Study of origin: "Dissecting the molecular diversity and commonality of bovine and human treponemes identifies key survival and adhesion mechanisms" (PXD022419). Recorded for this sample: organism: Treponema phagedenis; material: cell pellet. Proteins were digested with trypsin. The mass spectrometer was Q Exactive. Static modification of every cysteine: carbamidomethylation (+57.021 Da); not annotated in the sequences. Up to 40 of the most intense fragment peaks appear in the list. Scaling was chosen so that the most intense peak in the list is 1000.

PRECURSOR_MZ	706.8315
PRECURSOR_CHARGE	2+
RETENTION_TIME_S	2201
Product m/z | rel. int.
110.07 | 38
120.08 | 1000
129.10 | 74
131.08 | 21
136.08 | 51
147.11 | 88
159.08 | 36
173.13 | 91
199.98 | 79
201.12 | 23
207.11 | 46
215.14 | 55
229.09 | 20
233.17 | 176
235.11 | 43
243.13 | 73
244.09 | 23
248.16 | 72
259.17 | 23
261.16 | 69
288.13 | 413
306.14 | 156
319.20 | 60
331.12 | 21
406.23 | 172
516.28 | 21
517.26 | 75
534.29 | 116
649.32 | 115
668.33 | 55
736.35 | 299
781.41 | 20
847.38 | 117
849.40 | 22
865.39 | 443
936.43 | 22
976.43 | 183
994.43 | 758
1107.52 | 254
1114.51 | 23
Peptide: ASFLEESDQSATK (99%)
Bonds covered: 11 of 12; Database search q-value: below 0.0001
Assignments: 120.08 = imm F; 129.10 = y1-H2O; 131.08 = a2; 147.11 = y1; 159.08 = b2; 207.11 = internal SF-CO; 215.14 = internal LE-CO; 233.17 = internal FL-CO; 235.11 = internal SF; 243.13 = internal LE; 244.09 = internal DQ; 248.16 = y2; 261.16 = internal FL; 288.13 = b3-H2O; 306.14 = b3; 319.20 = y3; 331.12 = internal SDQ; 406.23 = y4; 516.28 = y5-H2O; 517.26 = y5-NH3; 534.29 = y5; 649.32 = y6; 736.35 = y7; 847.38 = y8-H2O; 865.39 = y8; 976.43 = y9-H2O; 994.43 = y9; 1107.52 = y10